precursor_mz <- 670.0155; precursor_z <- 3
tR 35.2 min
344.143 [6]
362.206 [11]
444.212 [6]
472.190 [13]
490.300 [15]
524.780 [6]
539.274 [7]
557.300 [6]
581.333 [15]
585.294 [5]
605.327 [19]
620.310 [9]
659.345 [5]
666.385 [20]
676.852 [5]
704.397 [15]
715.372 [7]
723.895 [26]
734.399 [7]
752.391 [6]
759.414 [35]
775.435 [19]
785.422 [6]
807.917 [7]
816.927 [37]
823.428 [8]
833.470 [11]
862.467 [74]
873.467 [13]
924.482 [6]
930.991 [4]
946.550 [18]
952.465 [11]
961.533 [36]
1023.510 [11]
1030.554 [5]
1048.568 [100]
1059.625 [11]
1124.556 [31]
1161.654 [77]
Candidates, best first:
#1 FDIDAN[Deamidated]GILSVSAVDKGTGK - almost certain
Mods: deamidation on N6; Error: +4.3 ppm; Intensity explained: 73%; Cleavages seen: 15 of 19; Residues whose order the peaks leave open: G7-I8, G17-K20
Ions assigned: 362.206: y4, 490.300: y5, 524.780: y11(2+), 581.333: y12(2+), 605.327: y6, 666.385: y14(2+), 704.397: y7, 723.895: y15(2+), 759.414: y16(2+), 775.435: y8, 807.917: y17-H2O(2+), 816.927: y17(2+), 862.467: y9, 873.467: y18(2+), 930.991: y19(2+), 961.533: y10, 1030.554: y11-H2O, 1048.568: y11, 1161.654: y12

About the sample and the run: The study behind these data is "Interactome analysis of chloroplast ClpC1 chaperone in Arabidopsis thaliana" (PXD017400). Organism(s): Arabidopsis thaliana. Sample conditions: material: rosette leaf, StrepTactin affinity eluate. The digestion used trypsin. Instrument for these spectra: Q Exactive.